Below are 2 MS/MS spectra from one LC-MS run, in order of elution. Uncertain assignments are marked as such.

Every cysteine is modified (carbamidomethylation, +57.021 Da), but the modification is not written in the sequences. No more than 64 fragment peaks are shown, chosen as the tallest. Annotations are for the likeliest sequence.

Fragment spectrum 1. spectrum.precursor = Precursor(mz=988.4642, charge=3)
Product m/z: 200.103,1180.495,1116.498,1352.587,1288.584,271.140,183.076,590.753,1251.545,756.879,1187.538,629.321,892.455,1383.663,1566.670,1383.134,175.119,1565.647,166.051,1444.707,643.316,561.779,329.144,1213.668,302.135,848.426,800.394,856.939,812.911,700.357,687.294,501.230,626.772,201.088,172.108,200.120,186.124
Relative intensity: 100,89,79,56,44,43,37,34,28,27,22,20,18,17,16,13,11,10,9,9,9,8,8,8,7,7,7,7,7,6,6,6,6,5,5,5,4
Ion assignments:
175.119 → y1
1180.495 → y9
590.753 → y9^2+
1251.545 → y10
1352.587 → y11
200.103 → b2
271.140 → b3
501.230 → b5
687.294 → b7
800.394 → b8
561.779 → b11^2+
643.316 → b12^2+
756.879 → b14^2+
856.939 → b16^2+
892.455 → b17^2+
200.120 → y3-H2O^2+
1116.498 → y9-CH4SO
1187.538 → y10-CH4SO
1288.584 → y11-CH4SO
183.076 → b2-NH3
848.426 → b16-NH3^2+
172.108 → a2
186.124 → int KG
201.088 → int AE
302.135 → int AET
329.144 → int QAE
Putative peptide: AQAETGEIKGHYLNVTAPTCEEM[+15.9949]LER
ID confidence: 90%
Mods: oxidation on M23 | Chemical formula: C124H199N35O45S2 | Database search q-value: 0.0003 | Residues whose order the peaks leave open: A1-Q2, E4-T5, G6-E7, K9-H11, L13-N14, P18-E25

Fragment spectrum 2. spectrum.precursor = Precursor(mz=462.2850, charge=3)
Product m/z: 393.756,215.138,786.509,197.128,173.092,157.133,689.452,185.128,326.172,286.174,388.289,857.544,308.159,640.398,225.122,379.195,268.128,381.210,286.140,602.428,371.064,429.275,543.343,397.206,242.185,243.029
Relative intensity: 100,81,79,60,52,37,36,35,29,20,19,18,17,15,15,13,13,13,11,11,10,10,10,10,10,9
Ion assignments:
388.289 → y3
602.428 → y5
689.452 → y6
786.509 → y7
393.756 → y7^2+
857.544 → y8
429.275 → y8^2+
242.185 → y2-H2O
225.122 → b2-H2O
326.172 → b3-H2O
397.206 → b4-H2O
215.138 → a2
157.133 → int AL-CO
173.092 → int TA
185.128 → int AL
268.128 → int PST-H2O
286.140 → int PST
286.174 → int ITA
640.398 → int PSTIKI
Putative peptide: EITALAPSTIKIK
ID confidence: 45%
Competing matches: EITALAPSTLKIK (confidence 45%)
Leucine and isoleucine cannot be told apart here.

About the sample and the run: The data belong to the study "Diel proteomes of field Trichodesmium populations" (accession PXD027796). The sample: organism: Trichodesmium; material: colonies of mixed morphology; setting: open ocean surface, subtropical Atlantic; extract: SDS protein extract, tryptic digest. Enzyme: trypsin. The peptides were measured on Q Exactive HF.